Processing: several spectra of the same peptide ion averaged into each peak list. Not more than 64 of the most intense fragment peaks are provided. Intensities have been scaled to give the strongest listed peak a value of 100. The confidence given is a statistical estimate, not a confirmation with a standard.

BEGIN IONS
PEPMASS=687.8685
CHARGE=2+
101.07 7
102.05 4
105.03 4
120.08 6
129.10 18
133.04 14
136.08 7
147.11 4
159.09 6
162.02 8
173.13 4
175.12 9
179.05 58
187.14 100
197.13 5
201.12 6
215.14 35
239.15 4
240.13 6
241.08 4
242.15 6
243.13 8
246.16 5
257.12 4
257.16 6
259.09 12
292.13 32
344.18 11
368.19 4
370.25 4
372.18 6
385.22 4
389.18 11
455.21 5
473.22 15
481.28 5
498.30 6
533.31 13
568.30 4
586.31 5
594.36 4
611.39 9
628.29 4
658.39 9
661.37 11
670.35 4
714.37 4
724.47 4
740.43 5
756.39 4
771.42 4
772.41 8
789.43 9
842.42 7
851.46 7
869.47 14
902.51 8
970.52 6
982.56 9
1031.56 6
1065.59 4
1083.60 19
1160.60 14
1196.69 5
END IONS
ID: TIEELQQKILC[+57.0215] (high)
Mods: carbamidomethylation on C11 | Chemical formula: C59H103N15O20S | Backbone bonds with an ion: 9 of 10 | Residues the ladder does not order: T1-I2
Matched peaks:
179.05 y_1+ +C[+57.0215]
292.13 y_2+ +L
533.31 y_4+ +KI
661.37 y_5+ +Q
789.43 y_6+ +Q
902.51 y_7+ +L
1031.56 y_8+ +E
1160.60 y_9+ +E
215.14 b_2+ +TI
344.18 b_3+ +E
473.22 b_4+ +E
586.31 b_5+ +L
714.37 b_6+ +Q
842.42 b_7+ +Q
970.52 b_8+ +K
1083.60 b_9+ +I
1196.69 b_10+ +L
772.41 y_6-NH3+
197.13 b_2-H2O+
455.21 b_4-H2O+
568.30 b_5-H2O+
1065.59 b_9-H2O+
187.14 a_2+
241.08 int. EE-H2O
242.15 int. LQ
243.13 int. IE
257.12 int. QQ
257.16 int. QK
259.09 int. EE
370.25 int. QKI
372.18 int. IEE
385.22 int. QQK
498.30 int. LQQK
101.07 Imm-Q
102.05 Imm-E
133.04 Imm-C(cam)

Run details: Sample organism: Homo sapiens. Fragmentation used: HCD.